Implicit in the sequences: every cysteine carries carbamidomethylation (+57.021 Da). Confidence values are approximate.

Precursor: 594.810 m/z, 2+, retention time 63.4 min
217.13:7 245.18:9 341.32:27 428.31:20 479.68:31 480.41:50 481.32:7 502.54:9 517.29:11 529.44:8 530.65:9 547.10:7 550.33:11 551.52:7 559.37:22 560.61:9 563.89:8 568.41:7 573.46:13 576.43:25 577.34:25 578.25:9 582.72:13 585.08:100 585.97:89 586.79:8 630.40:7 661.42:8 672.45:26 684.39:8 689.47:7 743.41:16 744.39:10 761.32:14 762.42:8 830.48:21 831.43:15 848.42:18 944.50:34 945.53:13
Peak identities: 217.13 -> a2, 245.18 -> b2, 341.32 -> y3, 428.31 -> y4, 517.29 -> b5, 529.44 -> y10^2, 559.37 -> y5, 630.40 -> b6, 672.45 -> y6, 743.41 -> y7 or b7-H2O, 761.32 -> b7, 762.42 -> b7 13C, 830.48 -> y8 or b8-H2O, 848.42 -> b8, 944.50 -> y9, 945.53 -> b9
Leading candidate: MLNSAIMSPPK [firm]
Intensity explained: 35%; Bond coverage: 7 of 10; Order not fixed by the main ion series: N3-A5, P10-K11

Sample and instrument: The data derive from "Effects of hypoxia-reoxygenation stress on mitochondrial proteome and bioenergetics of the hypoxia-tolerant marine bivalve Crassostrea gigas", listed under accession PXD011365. The sample comes from Magallana gigas. Sample details: material: gill mitochondria; extract: phosphoprotein-enriched mitochondrial proteins. Protease: trypsin. Ion dissociation was performed by CID. Fragment masses are of low resolution, good to about 0.5 m/z.